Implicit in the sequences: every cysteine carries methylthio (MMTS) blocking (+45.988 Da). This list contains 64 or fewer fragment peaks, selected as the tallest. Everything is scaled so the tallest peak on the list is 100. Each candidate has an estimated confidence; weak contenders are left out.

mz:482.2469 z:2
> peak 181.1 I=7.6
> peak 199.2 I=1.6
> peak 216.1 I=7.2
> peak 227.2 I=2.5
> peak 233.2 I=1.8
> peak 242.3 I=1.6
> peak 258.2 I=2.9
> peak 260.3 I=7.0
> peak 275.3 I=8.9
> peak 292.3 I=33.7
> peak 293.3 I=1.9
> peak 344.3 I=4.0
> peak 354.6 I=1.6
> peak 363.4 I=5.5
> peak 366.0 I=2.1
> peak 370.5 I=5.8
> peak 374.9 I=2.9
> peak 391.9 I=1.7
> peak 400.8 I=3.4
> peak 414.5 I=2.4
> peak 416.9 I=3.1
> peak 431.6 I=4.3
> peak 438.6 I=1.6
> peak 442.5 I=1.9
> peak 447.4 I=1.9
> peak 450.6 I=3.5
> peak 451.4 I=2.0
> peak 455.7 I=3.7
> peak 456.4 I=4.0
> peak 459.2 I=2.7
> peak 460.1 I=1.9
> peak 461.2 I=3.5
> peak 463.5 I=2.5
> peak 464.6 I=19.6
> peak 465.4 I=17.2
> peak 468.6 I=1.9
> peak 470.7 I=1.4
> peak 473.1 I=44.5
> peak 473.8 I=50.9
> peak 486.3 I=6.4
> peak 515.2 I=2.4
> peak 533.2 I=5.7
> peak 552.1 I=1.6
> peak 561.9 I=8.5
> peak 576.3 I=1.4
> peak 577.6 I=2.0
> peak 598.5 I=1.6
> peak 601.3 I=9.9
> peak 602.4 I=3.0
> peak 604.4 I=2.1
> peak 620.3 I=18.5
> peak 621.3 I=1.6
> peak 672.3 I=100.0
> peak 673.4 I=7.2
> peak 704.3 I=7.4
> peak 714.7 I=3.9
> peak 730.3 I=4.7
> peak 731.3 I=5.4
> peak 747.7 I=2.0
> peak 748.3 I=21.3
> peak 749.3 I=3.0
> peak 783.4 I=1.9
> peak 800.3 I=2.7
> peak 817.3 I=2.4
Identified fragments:
mz,ion
672.3,y6+
473.1,prec-H2O++
292.3,b2+
601.3,y5+
275.3,b2-NH3+
704.3,b6+
673.4,y6+ isotope
260.3,y2+
486.3,y4+
461.2,b4-NH3+
602.4,y5+ isotope
817.3,b7+
Candidates, best first:
* YQADPEIK: 90%
Modified residues: none
Formula: C43H66N10O15
Explained intensity: 46%
Backbone bonds with an ion: 5 of 7
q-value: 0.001
Protein's organism: Bemisia tabaci
Measured neutral mass: 962.479 Da

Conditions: Organism of origin: Bemisia tabaci. Experimental condition: material: whole adult insects; medium: cotton seedlings. Enzyme used for proteolysis: trypsin. Spectra were acquired on LTQ Orbitrap Velos. Fragments were measured at unit resolution, so match them within 0.5 m/z.